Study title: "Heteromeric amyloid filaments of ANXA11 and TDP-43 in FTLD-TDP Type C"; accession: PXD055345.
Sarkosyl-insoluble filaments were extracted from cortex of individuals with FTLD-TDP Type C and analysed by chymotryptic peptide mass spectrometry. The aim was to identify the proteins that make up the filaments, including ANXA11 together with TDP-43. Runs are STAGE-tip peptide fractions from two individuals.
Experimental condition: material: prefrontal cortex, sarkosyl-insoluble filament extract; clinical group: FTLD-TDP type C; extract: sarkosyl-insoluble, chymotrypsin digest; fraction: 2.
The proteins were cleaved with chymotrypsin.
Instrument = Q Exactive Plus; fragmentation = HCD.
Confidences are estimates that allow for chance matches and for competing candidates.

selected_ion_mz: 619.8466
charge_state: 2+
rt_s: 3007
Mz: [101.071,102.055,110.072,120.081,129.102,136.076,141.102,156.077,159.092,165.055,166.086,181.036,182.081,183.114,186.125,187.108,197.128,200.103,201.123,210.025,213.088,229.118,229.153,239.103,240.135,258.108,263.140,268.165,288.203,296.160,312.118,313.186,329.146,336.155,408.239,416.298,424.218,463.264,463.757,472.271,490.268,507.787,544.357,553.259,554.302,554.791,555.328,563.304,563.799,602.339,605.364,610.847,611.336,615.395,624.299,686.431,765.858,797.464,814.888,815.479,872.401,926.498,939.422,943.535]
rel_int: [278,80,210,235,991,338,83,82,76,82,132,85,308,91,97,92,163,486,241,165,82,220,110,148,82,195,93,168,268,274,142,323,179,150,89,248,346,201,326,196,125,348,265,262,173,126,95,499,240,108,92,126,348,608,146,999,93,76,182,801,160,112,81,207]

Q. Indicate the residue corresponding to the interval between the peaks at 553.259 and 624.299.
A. A residue mass of 71.037, that of alanine (A), matches the observed gap of 71.040.

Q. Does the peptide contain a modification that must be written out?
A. Yes, it carries cyclisation to pyroglutamate on the N-terminus.

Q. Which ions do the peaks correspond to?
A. 101.071 Q immonium | 102.055 E immonium | 197.128 a2 | 200.103 internal AQ | 258.108 internal QE | 268.165 a3 | 288.203 y2 | 296.160 b3 | 313.186 internal LAQ | 329.146 internal AQE | 408.239 y7 2+ | 416.298 y3 | 424.218 b4 | 463.264 y8-H2O 2+ | 463.757 y8-NH3 2+ | 472.271 y8 2+ | 507.787 y9 2+ | 544.357 y4 | 553.259 b5 | 554.302 b10 2+ | 555.328 y10-H2O 2+ | 610.847 p-H2O 2+ | 611.336 p-NH3 2+ | 615.395 y5 | 624.299 b6 | 686.431 y6 | 797.464 y7-H2O | 815.479 y7 | 926.498 y8-NH3 | 943.535 y8

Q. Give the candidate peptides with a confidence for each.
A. (pyro)-QLAQEAAQKRL
Match confidence: near certain

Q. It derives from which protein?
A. Plectin (PLEC, Q15149), residues 2174 to 2184.